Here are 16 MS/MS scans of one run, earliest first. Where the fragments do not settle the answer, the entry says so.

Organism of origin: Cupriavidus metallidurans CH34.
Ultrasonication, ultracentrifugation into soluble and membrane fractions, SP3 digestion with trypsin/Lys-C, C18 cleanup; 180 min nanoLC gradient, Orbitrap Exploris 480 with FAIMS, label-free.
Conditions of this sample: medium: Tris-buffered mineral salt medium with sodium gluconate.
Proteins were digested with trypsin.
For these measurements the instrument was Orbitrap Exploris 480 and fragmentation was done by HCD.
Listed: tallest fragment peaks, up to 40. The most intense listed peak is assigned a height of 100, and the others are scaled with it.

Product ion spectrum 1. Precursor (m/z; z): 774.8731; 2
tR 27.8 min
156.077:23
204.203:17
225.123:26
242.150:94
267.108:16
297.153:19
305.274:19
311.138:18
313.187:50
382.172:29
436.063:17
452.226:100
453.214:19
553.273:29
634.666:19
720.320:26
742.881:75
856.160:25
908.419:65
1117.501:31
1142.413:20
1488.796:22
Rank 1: LQAAGAEPSGNTPAQH
Probability: 90%
Could also be: -
Modifications: none
Formula: C64H101N21O24
Calculated monoisotopic mass: 1547.7328 Da
Labelled peaks:
156.077  y1
225.123  b2-NH3
242.150  b2
267.108  y2-NH3
313.187  b3
452.226  y4
553.273  y5
908.419  y9

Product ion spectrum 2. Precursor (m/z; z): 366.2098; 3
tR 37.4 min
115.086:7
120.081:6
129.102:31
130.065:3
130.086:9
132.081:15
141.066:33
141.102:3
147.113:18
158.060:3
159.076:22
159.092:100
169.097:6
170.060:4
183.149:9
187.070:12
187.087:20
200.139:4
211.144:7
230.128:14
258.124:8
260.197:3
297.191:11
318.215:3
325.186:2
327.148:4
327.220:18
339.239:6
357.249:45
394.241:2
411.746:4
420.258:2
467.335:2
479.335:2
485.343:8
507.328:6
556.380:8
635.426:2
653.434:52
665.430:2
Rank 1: ADAWPAKPIK
Probability: 99%
Could also be: -
Modifications: none
Formula: C52H81N13O13
Calculated monoisotopic mass: 1095.6077 Da
Labelled peaks:
129.102  y1-H2O
130.086  y1-NH3
141.102  PA-CO internal
147.113  y1
159.076  a2
159.092  immonium W
169.097  PA internal
183.149  PI-CO internal
187.070  b2
200.139  AK internal
211.144  PI internal
230.128  AW-CO internal
258.124  AW internal
260.197  y2
297.191  PAK internal
327.220  y6^2
339.239  y3-H2O
357.249  y3
394.241  PAKP internal
411.746  y7-NH3^2
420.258  y7^2
467.335  y4-H2O
485.343  y4
507.328  PAKPI internal
556.380  y5
653.434  y6

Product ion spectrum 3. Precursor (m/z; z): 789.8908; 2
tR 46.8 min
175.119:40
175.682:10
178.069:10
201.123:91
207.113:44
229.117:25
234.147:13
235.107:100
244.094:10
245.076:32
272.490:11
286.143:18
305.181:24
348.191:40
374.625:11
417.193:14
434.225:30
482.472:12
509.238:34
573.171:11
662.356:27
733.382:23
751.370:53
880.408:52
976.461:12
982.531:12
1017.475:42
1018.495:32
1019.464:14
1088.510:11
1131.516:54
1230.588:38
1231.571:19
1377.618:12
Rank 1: SFIVNHEGQVYER isolated at M+1
Probability: 99%
Could also be: -
Modifications: none
Formula: C70H104N20O22
Calculated monoisotopic mass: 1576.7634 Da
Labelled peaks:
175.119  y1
207.113  a2
235.107  b2
348.191  b3
509.238  y8^2
751.370  y6
880.408  y7
1017.475  y8
1131.516  y9
1230.588  y10

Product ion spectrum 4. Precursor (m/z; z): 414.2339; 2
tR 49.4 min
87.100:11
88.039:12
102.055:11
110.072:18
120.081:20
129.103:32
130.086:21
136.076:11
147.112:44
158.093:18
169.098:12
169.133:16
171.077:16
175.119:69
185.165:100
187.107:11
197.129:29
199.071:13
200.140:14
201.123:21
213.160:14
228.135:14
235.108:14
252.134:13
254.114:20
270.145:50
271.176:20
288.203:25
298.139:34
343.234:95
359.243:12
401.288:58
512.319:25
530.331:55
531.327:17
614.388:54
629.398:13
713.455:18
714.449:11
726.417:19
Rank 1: TD(-18.01)VELLR
Probability: 85%
Could also be: -
Modifications: dehydration on D2
Formula: C36H62N10O12
Calculated monoisotopic mass: 826.4549 Da
Labelled peaks:
102.055  immonium E
158.093  y1-NH3
171.077  a2
175.119  y1
199.071  b2
270.145  a3
271.176  y2-NH3
288.203  y2
298.139  b3
401.288  y3
512.319  y4-H2O
530.331  y4
629.398  y5
726.417  y6

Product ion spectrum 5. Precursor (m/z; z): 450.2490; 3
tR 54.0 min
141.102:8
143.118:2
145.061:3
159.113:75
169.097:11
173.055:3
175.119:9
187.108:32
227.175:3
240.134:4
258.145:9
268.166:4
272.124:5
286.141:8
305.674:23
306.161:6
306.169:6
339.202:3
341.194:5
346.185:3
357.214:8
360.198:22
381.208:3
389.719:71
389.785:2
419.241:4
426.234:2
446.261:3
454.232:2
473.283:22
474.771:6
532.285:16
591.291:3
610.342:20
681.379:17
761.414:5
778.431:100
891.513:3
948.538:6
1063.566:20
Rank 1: VSVN(+0.98)GLPAHIGQR
Probability: 99%
Could also be: -
Modifications: deamidation on N4
Formula: C58H97N19O18
Calculated monoisotopic mass: 1347.7259 Da
Labelled peaks:
145.061  N(+0.98)G-CO internal
159.113  a2
169.097  b2-H2O
173.055  N(+0.98)G internal
175.119  y1
187.108  b2
268.166  b3-H2O
272.124  VN(+0.98)G internal
286.141  N(+0.98)GL internal
305.674  y5^2
339.202  GLPA internal
341.194  y6^2
360.198  y3
381.208  y7-NH3^2
389.719  y7^2
419.241  LPAH internal
446.261  y8^2
473.283  y4
474.771  y9^2
532.285  y10^2
610.342  y5
681.379  y6
778.431  y7
891.513  y8
948.538  y9
1063.566  y10

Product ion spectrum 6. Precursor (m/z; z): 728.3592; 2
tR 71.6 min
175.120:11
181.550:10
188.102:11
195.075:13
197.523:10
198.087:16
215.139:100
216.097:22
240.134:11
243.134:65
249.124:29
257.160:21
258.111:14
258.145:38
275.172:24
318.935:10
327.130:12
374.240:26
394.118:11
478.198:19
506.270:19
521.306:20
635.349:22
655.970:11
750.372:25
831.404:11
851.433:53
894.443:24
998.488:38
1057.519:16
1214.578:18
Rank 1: LENTFTN(+0.98)NFVQK
Probability: 90%
Could also be: LENTFTNN(+0.98)FVQK (prob. 5%)
Modifications: deamidation on N7
Formula: C65H98N16O22
Calculated monoisotopic mass: 1454.7042 Da
Labelled peaks, assuming the first:
188.102  NT-CO internal
198.087  NT-H2O internal
215.139  a2
216.097  NT internal
243.134  b2
249.124  TF internal
257.160  y2-H2O
258.145  y2-NH3
275.172  y2
374.240  y3
521.306  y4
635.349  y5
750.372  y6
851.433  y7
998.488  y8

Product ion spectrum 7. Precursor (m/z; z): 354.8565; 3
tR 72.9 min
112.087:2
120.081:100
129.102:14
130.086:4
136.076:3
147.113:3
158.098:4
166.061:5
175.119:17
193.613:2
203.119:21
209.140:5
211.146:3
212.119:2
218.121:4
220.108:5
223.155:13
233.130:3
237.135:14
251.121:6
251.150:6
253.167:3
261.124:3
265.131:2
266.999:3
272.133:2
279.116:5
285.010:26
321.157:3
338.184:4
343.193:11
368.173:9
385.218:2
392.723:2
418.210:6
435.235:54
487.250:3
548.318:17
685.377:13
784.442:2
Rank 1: FMVHIPYR
Probability: 99%
Could also be: -
Modifications: none
Formula: C51H75N13O10S
Calculated monoisotopic mass: 1061.5481 Da
Labelled peaks:
112.087  immonium R-NH3
120.081  immonium F
136.076  immonium Y
175.119  y1
209.140  VH-CO internal
211.146  IP internal
218.121  y3^2
223.155  HI-CO internal
233.130  PY-CO internal
237.135  VH internal
251.121  a2
251.150  HI internal
261.124  PY internal
279.116  b2
321.157  y2-NH3
338.184  y2
343.193  y5^2
368.173  MVH internal
392.723  y6^2
418.210  y3-NH3
435.235  y3
548.318  y4
685.377  y5
784.442  y6

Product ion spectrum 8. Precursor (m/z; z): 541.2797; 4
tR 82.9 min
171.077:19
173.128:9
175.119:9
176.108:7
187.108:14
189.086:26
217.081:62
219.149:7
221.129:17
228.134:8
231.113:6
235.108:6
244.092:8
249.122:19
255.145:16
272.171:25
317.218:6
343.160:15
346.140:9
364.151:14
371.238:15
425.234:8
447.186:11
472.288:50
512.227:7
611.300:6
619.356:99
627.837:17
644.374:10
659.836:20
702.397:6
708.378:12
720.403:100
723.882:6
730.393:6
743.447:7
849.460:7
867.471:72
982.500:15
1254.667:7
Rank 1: MQDVQLKPGGYHVM(+15.99)LMGLK isolated at M+1
Probability: 50%
Could also be: MQDVQLKPGGYHVMLM(+15.99)GLK isolated at M+1 (prob. 35%)
Labelled peaks, assuming the first:
317.218  y3
627.837  y12-CH4SO^2
659.836  y12^2
708.378  y6
723.882  y13^2
743.447  y7-CH4SO
1254.667  y12-CH4SO

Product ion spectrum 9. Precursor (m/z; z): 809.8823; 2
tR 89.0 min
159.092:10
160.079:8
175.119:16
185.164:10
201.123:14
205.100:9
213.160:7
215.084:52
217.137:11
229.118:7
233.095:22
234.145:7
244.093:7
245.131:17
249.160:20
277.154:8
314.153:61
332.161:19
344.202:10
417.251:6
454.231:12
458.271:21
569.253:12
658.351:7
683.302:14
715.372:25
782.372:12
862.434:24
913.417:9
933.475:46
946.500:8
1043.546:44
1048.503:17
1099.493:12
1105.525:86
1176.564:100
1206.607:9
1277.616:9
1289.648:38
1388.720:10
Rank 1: LYSGVWMVNN(+0.98)GYSK
Probability: 90%
Could also be: -
Modifications: deamidation on N10
Formula: C74H107N17O22S
Calculated monoisotopic mass: 1617.7497 Da
Labelled peaks:
159.092  immonium W
234.145  y2
249.160  a2
277.154  b2
454.231  y4
569.253  y5
683.302  y6
782.372  y7
913.417  y8
1099.493  y9

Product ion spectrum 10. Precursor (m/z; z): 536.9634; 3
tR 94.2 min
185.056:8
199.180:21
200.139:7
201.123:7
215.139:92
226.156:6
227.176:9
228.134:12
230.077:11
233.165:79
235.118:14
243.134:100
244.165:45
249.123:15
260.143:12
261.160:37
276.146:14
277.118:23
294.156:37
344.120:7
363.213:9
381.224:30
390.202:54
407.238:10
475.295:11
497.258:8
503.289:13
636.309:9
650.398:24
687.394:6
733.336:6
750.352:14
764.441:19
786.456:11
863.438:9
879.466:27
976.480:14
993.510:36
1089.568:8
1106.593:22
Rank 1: LEFIINN(+0.98)NIGVHPK
Probability: 95%
Could also be: -
Modifications: deamidation on N7
Formula: C74H117N19O21
Calculated monoisotopic mass: 1607.8671 Da
Labelled peaks:
199.180  II-CO internal
200.139  IN-CO internal
215.139  a2
226.156  y2-H2O
227.176  II internal
228.134  IN internal
230.077  NN(+0.98) internal
233.165  FI-CO internal
235.118  HP internal
243.134  b2
244.165  y2
249.123  EF-CO internal
261.160  FI internal
277.118  EF internal
294.156  GVH internal
344.120  NN(+0.98)N internal
363.213  y3-H2O
381.224  y3
390.202  b3
407.238  IGVH internal
497.258  y9^2
503.289  b4
650.398  y6
764.441  y7
879.466  y8
976.480  y9-NH3
993.510  y9
1089.568  y10-NH3
1106.593  y10

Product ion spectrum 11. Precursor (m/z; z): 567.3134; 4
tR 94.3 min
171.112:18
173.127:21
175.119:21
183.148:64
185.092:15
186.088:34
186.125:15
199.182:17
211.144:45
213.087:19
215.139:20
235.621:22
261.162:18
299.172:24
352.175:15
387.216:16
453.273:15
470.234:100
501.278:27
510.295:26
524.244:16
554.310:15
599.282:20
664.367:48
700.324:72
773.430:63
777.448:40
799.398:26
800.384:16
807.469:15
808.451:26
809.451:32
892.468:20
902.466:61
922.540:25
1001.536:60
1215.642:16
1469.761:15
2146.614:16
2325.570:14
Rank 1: LGQLAGNHFLTIVEGK(+57.02)ENLR
Probability: 35%
Could also be: -
Labelled peaks:
171.112  b2
175.119  y1
299.172  b3
387.216  y6^2
773.430  y6
892.468  y15^2
902.466  y7
1001.536  y8

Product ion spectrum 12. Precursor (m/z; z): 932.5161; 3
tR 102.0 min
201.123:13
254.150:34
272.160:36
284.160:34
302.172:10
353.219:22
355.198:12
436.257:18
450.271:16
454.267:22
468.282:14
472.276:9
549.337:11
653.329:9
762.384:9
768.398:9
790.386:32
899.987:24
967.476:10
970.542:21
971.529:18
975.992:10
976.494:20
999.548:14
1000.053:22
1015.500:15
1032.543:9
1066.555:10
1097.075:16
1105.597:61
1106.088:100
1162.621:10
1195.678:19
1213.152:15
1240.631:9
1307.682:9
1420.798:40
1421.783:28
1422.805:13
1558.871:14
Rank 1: AVTVTIPDGVQGVHPQPKPGWQLEIK isolated at M+1
Probability: 80%
Could also be: AVTVTIPDGVQ(+0.98)GVHPQPKPGWQLEIK (prob. 10%)
Labelled peaks, assuming the first:
254.150  b3-H2O
272.160  b3
284.160  TVT-H2O internal
302.172  TVT internal
353.219  b4-H2O
454.267  b5-H2O
472.276  b5
970.542  y8
999.548  y18^2
1000.053  y18^2 M+1
1097.075  y20-NH3^2
1105.597  y20^2
1195.678  y10
1420.798  y12

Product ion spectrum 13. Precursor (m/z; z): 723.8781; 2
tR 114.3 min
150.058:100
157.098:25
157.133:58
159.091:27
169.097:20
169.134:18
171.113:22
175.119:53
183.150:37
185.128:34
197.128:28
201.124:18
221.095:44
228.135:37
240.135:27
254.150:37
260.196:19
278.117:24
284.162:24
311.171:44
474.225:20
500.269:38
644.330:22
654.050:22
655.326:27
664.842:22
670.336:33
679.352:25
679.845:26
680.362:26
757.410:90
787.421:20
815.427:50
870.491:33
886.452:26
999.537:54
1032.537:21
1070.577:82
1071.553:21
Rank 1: AITKDDILEAVGAM
Probability: 99%
Could also be: -
Modifications: none
Formula: C62H107N15O22S
Calculated monoisotopic mass: 1445.7436 Da
Labelled peaks:
150.058  y1
157.098  VG internal
157.133  a2
171.113  AV internal
185.128  b2
221.095  y2
228.135  AVG internal
278.117  y3
500.269  b9^2
644.330  b6
679.352  y13-H2O^2
679.845  y13-NH3^2
757.410  b7
870.491  b8
999.537  b9
1070.577  b10

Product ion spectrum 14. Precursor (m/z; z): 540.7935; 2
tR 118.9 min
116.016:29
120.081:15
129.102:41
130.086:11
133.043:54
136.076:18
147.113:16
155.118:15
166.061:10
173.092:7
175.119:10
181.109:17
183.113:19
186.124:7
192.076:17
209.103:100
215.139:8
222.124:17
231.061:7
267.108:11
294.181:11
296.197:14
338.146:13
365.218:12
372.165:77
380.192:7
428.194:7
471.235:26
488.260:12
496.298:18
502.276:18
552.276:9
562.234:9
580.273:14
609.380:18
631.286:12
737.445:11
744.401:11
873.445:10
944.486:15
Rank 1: DDLQIAHLR
Probability: 90%
Could also be: -
Modifications: none
Formula: C46H77N15O15
Calculated monoisotopic mass: 1079.5724 Da
Labelled peaks:
175.119  y1
231.061  b2
496.298  y4
609.380  y5
737.445  y6

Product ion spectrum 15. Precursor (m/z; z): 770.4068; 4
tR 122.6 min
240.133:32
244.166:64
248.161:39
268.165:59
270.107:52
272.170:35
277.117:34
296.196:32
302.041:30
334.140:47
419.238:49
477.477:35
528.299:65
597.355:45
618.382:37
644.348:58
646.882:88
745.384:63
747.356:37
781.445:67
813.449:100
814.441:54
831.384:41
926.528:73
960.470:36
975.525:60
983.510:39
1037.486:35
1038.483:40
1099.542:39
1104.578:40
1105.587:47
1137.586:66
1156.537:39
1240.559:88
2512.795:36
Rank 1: K(+57.02)DLEAAKIPVAVFEGINAGDSDYSAVITK
Probability: 15%
Could also be: KDLEAAK(+57.02)IPVAVFEGINAGDSDYSAVITK (prob. 15%); (+57.02)-KDLEAAKIPVAVFEGINAGDSDYSAVITK (prob. 10%)
Labelled peaks, assuming the first:
248.161  y2
268.165  PVA internal
334.140  FEG internal
597.355  b11^2
618.382  y6
646.882  b12^2
747.356  y15-NH3^2
781.445  y7
813.449  b7
926.528  b8
983.510  y9

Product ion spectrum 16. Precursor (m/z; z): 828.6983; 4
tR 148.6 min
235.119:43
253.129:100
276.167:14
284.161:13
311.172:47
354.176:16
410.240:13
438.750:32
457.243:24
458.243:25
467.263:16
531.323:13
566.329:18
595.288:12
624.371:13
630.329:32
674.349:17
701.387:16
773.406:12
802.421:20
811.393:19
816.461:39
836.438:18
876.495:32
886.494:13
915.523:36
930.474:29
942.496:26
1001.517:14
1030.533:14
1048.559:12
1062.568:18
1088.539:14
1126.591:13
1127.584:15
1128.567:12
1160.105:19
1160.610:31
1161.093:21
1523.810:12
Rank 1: KIFAAGLDVFEGEPSVHPDLLTVPNVVLTPH
Probability: 90%
Could also be: -
Modifications: none
Formula: C154H239N37O44
Calculated monoisotopic mass: 3310.7602 Da
Labelled peaks:
235.119  y2-H2O
253.129  y2
284.161  PSV internal
311.172  VPN internal
354.176  y3
410.240  VPNV internal
438.750  y8^2
467.263  y4
531.323  b5
566.329  y5
624.371  PNVVLT internal
816.461  b8
876.495  y8
915.523  b9
1160.105  b22-H2O^2
1160.610  b22-NH3^2